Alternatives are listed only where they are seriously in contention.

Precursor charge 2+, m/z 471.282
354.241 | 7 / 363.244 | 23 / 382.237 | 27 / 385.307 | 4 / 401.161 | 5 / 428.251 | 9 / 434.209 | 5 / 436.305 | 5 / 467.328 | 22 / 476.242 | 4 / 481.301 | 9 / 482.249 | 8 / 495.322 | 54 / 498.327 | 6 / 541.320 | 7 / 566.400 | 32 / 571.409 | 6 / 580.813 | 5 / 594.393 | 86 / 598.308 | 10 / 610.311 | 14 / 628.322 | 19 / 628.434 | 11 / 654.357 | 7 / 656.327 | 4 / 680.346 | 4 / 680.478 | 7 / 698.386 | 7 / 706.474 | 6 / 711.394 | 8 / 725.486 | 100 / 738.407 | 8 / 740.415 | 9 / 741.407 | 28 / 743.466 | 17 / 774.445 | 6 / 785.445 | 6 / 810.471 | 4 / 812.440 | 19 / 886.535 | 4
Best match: SEPGKVIVL
Probability: 0.99
Mods: none
Calculated mass: 940.5593 Da
Intensity explained: 53%
Bonds covered: 6 of 8
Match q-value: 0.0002
Species: Homo sapiens
Precursor neutral mass: 940.549 Da
Ion assignments:
- 363.244: y7++
- 382.237: internal-PGKV
- 495.322: internal-PGKVI
- 571.409: y5
- 594.393: internal-PGKVIV
- 598.308: b6
- 628.434: y6
- 711.394: b7
- 725.486: y7
- 810.471: b8
Probably co-isolated: AEAEKVLAL, charge 2, m/z 472.27; its peaks: b4 401.161, b6 628.322, b7 741.407, y7 743.466, b8 812.440

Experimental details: Species: Homo sapiens. The sample: material: pleural effusion cells; clinical group: epithelioid malignant pleural mesothelioma; extract: HLA class I peptides (W6/32 immunoprecipitation). Undigested sample; no protease applied. The instrument was Bruker Daltonics timsTOF series.